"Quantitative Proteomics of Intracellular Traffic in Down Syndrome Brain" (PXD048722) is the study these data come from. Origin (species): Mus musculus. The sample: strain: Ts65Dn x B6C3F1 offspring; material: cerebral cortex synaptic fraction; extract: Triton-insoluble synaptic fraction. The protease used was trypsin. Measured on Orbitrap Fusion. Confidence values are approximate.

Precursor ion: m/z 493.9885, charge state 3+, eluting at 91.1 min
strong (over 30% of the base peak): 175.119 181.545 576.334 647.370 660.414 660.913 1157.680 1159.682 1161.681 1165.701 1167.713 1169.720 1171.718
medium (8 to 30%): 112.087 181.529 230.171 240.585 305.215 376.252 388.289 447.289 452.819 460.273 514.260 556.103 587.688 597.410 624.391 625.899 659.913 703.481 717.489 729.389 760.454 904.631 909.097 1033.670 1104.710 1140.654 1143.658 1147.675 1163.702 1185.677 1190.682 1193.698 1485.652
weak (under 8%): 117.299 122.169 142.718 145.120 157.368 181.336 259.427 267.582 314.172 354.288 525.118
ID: (tmtpro)-AAEAILK(tmtpro)R [about even, 50%]; alternatively (tmtpro)-AAEALLK(tmtpro)R [about even, 50%]
The I/L forms fit the peaks equally well.
Fragment matches under the best match: 175.119 (y1); 647.370 (b4); 576.334 (b3); 447.289 (b2); 452.819 (y5(2+)); 760.454 (b5); 305.215 (whole tag); 1033.670 (y6); 1104.710 (y7); 703.481 (y3-17); 376.252 (b1); 112.087 (imm. R-17); 904.631 (y5); 314.172 (internal EAI)